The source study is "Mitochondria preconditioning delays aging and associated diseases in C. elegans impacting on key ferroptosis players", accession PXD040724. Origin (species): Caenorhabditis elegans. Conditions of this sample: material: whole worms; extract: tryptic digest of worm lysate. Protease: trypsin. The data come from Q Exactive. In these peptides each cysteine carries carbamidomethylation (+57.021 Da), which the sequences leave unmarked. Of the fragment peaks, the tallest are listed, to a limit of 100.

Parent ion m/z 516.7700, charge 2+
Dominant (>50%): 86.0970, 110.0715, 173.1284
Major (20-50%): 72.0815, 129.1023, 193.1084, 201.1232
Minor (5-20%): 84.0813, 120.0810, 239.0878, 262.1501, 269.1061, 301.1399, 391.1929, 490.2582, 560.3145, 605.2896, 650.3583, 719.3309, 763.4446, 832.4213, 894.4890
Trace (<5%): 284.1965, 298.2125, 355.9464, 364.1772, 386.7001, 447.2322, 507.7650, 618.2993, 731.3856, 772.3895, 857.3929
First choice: SILNDVESR
Probability: 0.99
Could also be: none close
Modifications: none
Error: +0.7 ppm
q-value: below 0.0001
Protein: Ethanolamine-phosphate phospho-lyase homolog 1 (eppl-1, P91408)
Taxon: Caenorhabditis elegans
Measured neutral mass: 1031.525 Da
Assigned peaks: 86.0970 -> immonium L/I, 173.1284 -> a2, 201.1232 -> b2, 72.0815 -> immonium V, 832.4213 -> y7, 719.3309 -> y6, 490.2582 -> y4, 262.1501 -> y2, 391.1929 -> y3, 605.2896 -> y5, 507.7650 -> precursor-H2O²⁺